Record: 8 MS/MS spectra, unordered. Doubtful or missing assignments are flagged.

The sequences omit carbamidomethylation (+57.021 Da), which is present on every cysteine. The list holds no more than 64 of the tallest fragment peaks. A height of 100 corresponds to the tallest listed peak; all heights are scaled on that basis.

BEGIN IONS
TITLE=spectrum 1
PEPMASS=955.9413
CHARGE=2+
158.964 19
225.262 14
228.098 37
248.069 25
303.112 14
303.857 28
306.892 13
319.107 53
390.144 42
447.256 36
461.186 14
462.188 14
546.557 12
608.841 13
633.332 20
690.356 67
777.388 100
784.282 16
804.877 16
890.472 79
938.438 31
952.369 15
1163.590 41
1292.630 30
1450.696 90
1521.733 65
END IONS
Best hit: not identified
Observed mass: 1909.868 Da

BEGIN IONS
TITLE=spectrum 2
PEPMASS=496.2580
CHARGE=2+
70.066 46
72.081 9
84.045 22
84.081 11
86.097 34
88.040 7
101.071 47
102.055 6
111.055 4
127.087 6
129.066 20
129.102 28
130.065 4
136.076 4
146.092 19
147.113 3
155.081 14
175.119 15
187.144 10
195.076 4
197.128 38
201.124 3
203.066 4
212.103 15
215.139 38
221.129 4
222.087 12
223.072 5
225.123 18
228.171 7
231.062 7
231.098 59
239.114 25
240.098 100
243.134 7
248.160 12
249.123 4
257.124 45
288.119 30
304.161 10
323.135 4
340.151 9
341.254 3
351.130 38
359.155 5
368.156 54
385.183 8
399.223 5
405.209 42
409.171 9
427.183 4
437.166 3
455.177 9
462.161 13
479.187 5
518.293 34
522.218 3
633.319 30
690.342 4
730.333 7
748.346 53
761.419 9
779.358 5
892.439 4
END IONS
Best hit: VKIEYAGPD
Estimated probability: 90%
Bond coverage: 7 of 8 | Observed mass: 990.501 Da | Order not shown by the fragments: P8-D9
Fragment ions:
| m/z | ion |
|---|---|
| 231.098 | y2+ |
| 70.066 | Imm-P |
| 86.097 | Imm-L/I |
| 288.119 | y3+ |
| 84.045 | Imm-E-H2O |
| 84.081 | Imm-K-NH3 |
| 72.081 | Imm-V |
| 761.419 | b7+ |
| 228.171 | b2+ |
| 88.040 | Imm-D |
| 102.055 | Imm-E |
| 359.155 | y4+ |
| 136.076 | Imm-Y |
| 892.439 | y8+ |
| 522.218 | y5+ |
| 341.254 | b3+ |

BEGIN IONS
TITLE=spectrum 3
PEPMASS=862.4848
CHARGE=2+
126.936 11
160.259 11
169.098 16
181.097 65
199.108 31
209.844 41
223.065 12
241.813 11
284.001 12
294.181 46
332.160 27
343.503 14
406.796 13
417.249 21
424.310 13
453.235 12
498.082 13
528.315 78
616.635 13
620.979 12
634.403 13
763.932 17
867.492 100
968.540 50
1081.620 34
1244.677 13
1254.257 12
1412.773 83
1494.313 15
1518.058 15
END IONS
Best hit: PTLPAYLTPIEPQVGK
Estimated probability: 90%
Bond coverage: 7 of 15 | Observed mass: 1722.955 Da | Order not shown by the fragments: P1-T2, P4-A5, P9-E11, P12-K16
Fragment ions:
| m/z | ion |
|---|---|
| 867.492 | y8+ |
| 1412.773 | y13+ |
| 528.315 | y5+ |
| 181.097 | b2-H2O+ |
| 968.540 | y9+ |
| 294.181 | b3-H2O+ |
| 1081.620 | y10+ |
| 199.108 | b2+ |
| 332.160 | internal-PAY |
| 169.098 | internal-PA |
| 1244.677 | y11+ |

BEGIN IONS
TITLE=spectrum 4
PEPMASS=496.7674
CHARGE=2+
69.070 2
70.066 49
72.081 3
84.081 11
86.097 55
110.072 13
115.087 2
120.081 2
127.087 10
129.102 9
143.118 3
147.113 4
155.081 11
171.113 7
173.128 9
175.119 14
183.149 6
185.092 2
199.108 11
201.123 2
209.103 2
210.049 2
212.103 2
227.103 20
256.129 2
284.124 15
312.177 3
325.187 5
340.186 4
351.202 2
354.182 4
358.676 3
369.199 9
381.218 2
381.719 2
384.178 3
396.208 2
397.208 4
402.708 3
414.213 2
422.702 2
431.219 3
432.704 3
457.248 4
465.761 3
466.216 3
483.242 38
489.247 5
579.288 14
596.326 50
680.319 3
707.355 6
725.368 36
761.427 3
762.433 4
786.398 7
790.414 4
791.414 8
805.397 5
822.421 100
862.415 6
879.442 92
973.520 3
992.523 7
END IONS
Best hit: IGPEINGHR
Estimated probability: 99%
Bond coverage: 8 of 8 | Observed mass: 991.520 Da | Order not shown by the fragments: none
Fragment ions:
| m/z | ion |
|---|---|
| 822.421 | y7+ |
| 879.442 | y8+ |
| 86.097 | Imm-L/I |
| 596.326 | y5+ |
| 70.066 | Imm-P |
| 483.242 | y4+ |
| 725.368 | y6+ |
| 227.103 | internal-PE |
| 284.124 | internal-GPE |
| 175.119 | y1+ |
| 110.072 | Imm-H |
| 199.108 | internal-PE-CO |
| 155.081 | internal-GP |
| 127.087 | internal-GP-CO |
| 369.199 | y3+ |
| 992.523 | parent+ |
| 171.113 | b2+ |
| 862.415 | y8-NH3+ |
| 707.355 | y6-H2O+ |
| 805.397 | y7-NH3+ |
| 354.182 | y6-H2O++ |
| 397.208 | b4+ |
| 340.186 | internal-PEI |
| 431.219 | y8-H2O++ |
| 143.118 | a2+ |
| 402.708 | y7-H2O++ |
| 312.177 | y2+ |
| 466.216 | y4-NH3+ |

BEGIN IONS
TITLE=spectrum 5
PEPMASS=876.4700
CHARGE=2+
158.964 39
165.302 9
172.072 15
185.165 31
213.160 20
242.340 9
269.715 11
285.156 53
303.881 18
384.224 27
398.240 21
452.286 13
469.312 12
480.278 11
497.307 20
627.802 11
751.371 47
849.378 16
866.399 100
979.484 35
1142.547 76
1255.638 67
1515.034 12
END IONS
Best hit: LVNGILYIN[Deamidated]GGQNFTK
Estimated probability: 90%
Bond coverage: 7 of 15 | Observed mass: 1750.925 Da | Order not shown by the fragments: L1-V2, N3-G4, G10-K16
Fragment ions:
| m/z | ion |
|---|---|
| 866.399 | y8+ |
| 1142.547 | y10+ |
| 1255.638 | y11+ |
| 285.156 | internal-NGI |
| 751.371 | y7+ |
| 979.484 | y9+ |
| 185.165 | a2+ |
| 384.224 | b4+ |
| 398.240 | internal-NGIL |
| 497.307 | b5+ |
| 213.160 | b2+ |
| 849.378 | y8-NH3+ |
| 172.072 | internal-NG |
| 469.312 | a5+ |
| 480.278 | b5-NH3+ |

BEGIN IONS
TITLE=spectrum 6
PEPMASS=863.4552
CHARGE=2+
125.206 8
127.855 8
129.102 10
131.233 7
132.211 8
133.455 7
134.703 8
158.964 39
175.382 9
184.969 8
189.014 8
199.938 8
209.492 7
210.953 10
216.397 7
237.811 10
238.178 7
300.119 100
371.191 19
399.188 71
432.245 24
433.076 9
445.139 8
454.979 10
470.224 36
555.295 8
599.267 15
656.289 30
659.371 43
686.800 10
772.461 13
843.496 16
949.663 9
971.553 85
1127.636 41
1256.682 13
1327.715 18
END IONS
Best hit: [Delta:H(2)C(2)]-TGDVAEGVGAAIGGIGVEK
Estimated probability: 90%
Bond coverage: 10 of 18 | Observed mass: 1724.896 Da | Order not shown by the fragments: T1-D3, G9-A10, G13-I15, G16-K19
Fragment ions:
| m/z | ion |
|---|---|
| 300.119 | b3+ |
| 971.553 | y11+ |
| 399.188 | b4+ |
| 659.371 | y7+ |
| 1127.636 | y13+ |
| 470.224 | b5+ |
| 656.289 | b7+ |
| 432.245 | y4+ |
| 371.191 | a4+ |
| 1327.715 | y15+ |
| 843.496 | y9+ |
| 599.267 | b6+ |
| 1256.682 | y14+ |
| 772.461 | y8+ |
| 129.102 | y1-H2O+ |

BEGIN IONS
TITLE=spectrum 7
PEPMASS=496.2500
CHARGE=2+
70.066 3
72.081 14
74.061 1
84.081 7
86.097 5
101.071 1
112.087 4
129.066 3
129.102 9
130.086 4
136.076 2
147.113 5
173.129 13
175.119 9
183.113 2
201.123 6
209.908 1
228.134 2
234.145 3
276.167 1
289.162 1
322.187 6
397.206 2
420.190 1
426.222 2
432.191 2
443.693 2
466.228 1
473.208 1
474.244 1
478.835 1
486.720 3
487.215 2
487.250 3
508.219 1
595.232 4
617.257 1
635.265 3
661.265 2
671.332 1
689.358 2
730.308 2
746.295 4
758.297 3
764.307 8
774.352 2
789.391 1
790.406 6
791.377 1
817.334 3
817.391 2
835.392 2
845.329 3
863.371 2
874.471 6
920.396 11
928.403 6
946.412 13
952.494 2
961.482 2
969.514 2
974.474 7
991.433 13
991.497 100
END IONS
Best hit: SLLTEHNR with a sodium ion in place of a proton (+21.982 Da); the site is not settled
Estimated probability: 40%
Observed mass: 990.485 Da
Fragment ions:
| m/z | ion |
|---|---|
| 991.497 | parent+ |
| 173.129 | a2+ |
| 175.119 | y1+ |
| 201.123 | b2+ |
| 86.097 | Imm-L/I |
| 112.087 | Imm-R-NH3 |
| 487.250 | parent-H2O++ |
| 426.222 | y3+ |
| 774.352 | y6-NH3+ |
| 661.265 | y5-NH3+ |
| 183.113 | b2-H2O+ |
| 74.061 | Imm-T |
| 289.162 | y2+ |
| 791.377 | y6+ |

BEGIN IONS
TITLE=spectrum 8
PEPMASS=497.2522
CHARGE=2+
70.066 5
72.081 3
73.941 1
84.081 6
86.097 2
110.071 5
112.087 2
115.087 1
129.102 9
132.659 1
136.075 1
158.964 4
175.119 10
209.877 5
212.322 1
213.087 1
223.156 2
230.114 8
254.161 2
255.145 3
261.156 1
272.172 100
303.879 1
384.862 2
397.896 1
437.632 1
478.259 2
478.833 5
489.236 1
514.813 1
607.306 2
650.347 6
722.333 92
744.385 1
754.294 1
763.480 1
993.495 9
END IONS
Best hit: KIVDEDPR and a sodium ion in place of a proton (+21.982 Da), position not fixed by the fragments
Estimated probability: 90%
Observed mass: 992.490 Da
Fragment ions:
| m/z | ion |
|---|---|
| 272.172 | y2+ |
| 722.333 | b6+ |
| 175.119 | y1+ |
| 993.495 | parent+ |
| 84.081 | Imm-K-NH3 |
| 70.066 | Imm-P |
| 255.145 | y2-NH3+ |
| 72.081 | Imm-V |
| 86.097 | Imm-L/I |
| 254.161 | y2-H2O+ |
| 112.087 | Imm-R-NH3 |
| 607.306 | b5+ |
| 478.259 | b4+ |
| 213.087 | internal-DP |

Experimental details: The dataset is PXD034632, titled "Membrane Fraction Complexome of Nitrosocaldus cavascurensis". Species: Candidatus Nitrosocaldus cavascurensis. The proteins were cleaved with trypsin. The instrument in this experiment was Q Exactive HF. Where isotope peaks gave a fragment's charge, it was converted to its singly charged m/z.